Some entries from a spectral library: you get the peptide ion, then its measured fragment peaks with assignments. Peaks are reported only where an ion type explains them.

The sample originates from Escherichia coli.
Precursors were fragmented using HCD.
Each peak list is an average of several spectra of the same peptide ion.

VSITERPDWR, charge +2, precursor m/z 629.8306
102.0554: 25 Imm-E
112.0872: 21 Imm-R-NH3
158.0925: 16 y1-NH3
159.0918: 22 Imm-W
159.1129: 19 a2
169.0972: 13 b2-H2O
173.1287: 42 internal-SI-CO
175.1193: 129 y1
183.1129: 11 internal-SI-H2O
185.0916: 15 internal-PD-CO
187.1081: 36 b2
197.1283: 14 internal-IT-H2O
201.1236: 29 internal-SI
213.0867: 20 internal-PD
215.1387: 23 internal-IT
282.1815: 20 b3-H2O
344.1720: 34 y2-NH3
361.1987: 999 y2
365.1934: 42 y5++
369.1864: 23 internal-RPD
573.2790: 37 y4
580.2973: 12 y9++
620.8274: 46 precursor-H2O++
686.3863: 33 b6
712.3564: 19 y5-NH3
880.4538: 22 b8-H2O
881.4462: 11 b8-NH3
898.4639: 683 b8
942.4429: 55 y7-NH3
1055.5288: 15 y8-NH3
1084.5490: 14 b9
1142.5619: 25 y9-NH3
Estimated probability: 0.99

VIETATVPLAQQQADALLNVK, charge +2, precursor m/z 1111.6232
129.1025: 360 y1-H2O
147.1129: 161 y1
185.1648: 405 a2
213.1597: 425 b2
246.1808: 123 y2
256.1296: 387 internal-TAT-H2O
274.1401: 68 internal-TAT
282.1808: 339 internal-PLA
284.1237: 173 internal-ETA-H2O
302.1342: 88 internal-ETA
326.1704: 242 internal-IET-H2O
327.2030: 89 internal-LNV
342.2015: 239 b3
343.1986: 113 y3-NH3
344.1813: 87 internal-IET
360.2233: 177 y3
373.2072: 66 internal-TATV
410.2400: 207 internal-PLAQ
425.2401: 337 b4-H2O
443.2500: 133 b4
473.3084: 166 y4
496.2758: 310 b5-H2O
514.2873: 86 b5
538.2951: 176 internal-PLAQQ
586.3910: 94 y5
597.3241: 498 b6-H2O
615.3343: 98 b6
657.4284: 237 y6
666.3559: 125 internal-PLAQQQ
696.3936: 224 b7-H2O
754.9231: 183 y14++
772.4556: 115 y7
843.4936: 120 y8
971.5503: 92 y9
1082.5868: 53 y10-NH3
1099.6067: 84 y10
1227.6721: 80 y11
1298.7050: 111 y12
1491.8204: 104 y14-NH3
1508.8441: 999 y14
1708.9479: 62 y16
Estimated probability: 0.99

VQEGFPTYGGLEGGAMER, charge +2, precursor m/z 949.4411
171.1128: 20 internal-GL
175.1189: 61 y1
187.0713: 33 internal-EG
199.1076: 27 internal-PT
200.1390: 14 a2
211.1076: 73 b2-NH3
228.1341: 274 b2
230.1131: 14 internal-QE-CO
258.1084: 65 internal-QE
304.1628: 33 y2
316.1300: 20 internal-EGF-H2O
334.1396: 98 internal-EGF
397.1707: 26 b4-NH3
435.2031: 28 y3
462.1977: 77 internal-QEGF
533.2718: 147 a5
543.2559: 37 b5-H2O
544.2452: 26 b5-NH3
561.2658: 113 b5
563.2616: 29 y5
620.2813: 124 y6
660.3026: 17 y13-H2O++
669.3111: 175 y13++
749.3233: 75 y7
862.4074: 24 y8
904.4167: 12 b8-H2O
919.4289: 72 y9
940.9303: 13 precursor-NH3++
976.4509: 266 y10
1139.5133: 127 y11
1240.5645: 70 y12
1319.6051: 42 y13-H2O
1337.6158: 999 y13
1541.7041: 92 y15
1670.7545: 109 y16
Estimated probability: 0.99

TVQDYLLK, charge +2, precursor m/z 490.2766
72.0820: 373 Imm-V
74.0613: 157 a1
84.0457: 141 Imm-Q-NH3
84.0820: 252 Imm-K-NH3
86.0977: 999 Imm-L/I
88.0405: 31 Imm-D
101.0722: 185 Imm-Q
129.1034: 357 y1-H2O
130.0875: 123 y1-NH3
136.0769: 311 Imm-Y
147.1140: 191 y1
173.1300: 889 a2
183.1142: 34 b2-H2O
200.1407: 51 internal-VQ-CO
201.1250: 157 b2
228.1362: 22 internal-VQ
244.0950: 43 internal-QD
260.1991: 81 y2
279.0996: 22 internal-DY
373.2837: 34 y3
381.2192: 31 y6-H2O++
392.1846: 36 internal-DYL
407.1588: 88 internal-QDY
520.2439: 49 internal-QDYL
536.3502: 54 y4
651.3798: 56 y5
761.4276: 41 y6-H2O
762.4112: 99 y6-NH3
779.4365: 206 y6
Estimated probability: 0.99

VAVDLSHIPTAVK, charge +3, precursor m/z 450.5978
101.1073: 21 Imm-K
110.0713: 425 Imm-H
129.1024: 461 y1-H2O
130.0864: 400 y1-NH3
143.1180: 999 a2
147.1129: 646 y1
155.0818: 89 internal-TA-H2O
171.1129: 574 b2
173.0923: 40 internal-TA
181.0972: 67 internal-PT-H2O
183.1494: 61 internal-IP-CO
187.1080: 70 internal-VD-CO
197.1035: 64 internal-SH-CO
199.1078: 50 internal-PT
201.1234: 199 y4-NH3++
211.1444: 44 internal-IP
215.1021: 121 internal-VD
223.1559: 104 internal-HI-CO
225.0987: 185 internal-SH
229.1184: 57 internal-DL
246.1813: 186 y2
251.1504: 96 internal-HI
252.1338: 115 internal-PTA-H2O
270.1450: 225 internal-PTA
286.1400: 271 internal-AVD
317.2189: 110 y3
369.2136: 164 internal-PTAV
383.2330: 90 y7++
418.2662: 63 y4
426.7500: 61 y8++
453.2087: 215 internal-DLSH
497.3093: 55 y5-H2O
515.3185: 759 y5
540.8062: 43 y10++
628.4035: 144 y6
765.4688: 58 y7
852.4959: 89 y8
1080.6091: 35 y10
Estimated probability: 0.99

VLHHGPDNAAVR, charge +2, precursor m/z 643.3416
110.0716: 999 Imm-H
175.1189: 398 y1
275.1250: 149 internal-HH
350.2185: 442 b3
459.2826: 107 a4
468.7353: 373 y9++
487.2776: 71 b4
530.3043: 100 y5
537.2657: 357 y10++
544.3043: 101 b5
742.3828: 201 y7
799.4051: 730 y8
936.4628: 509 y9
Estimated probability: 0.99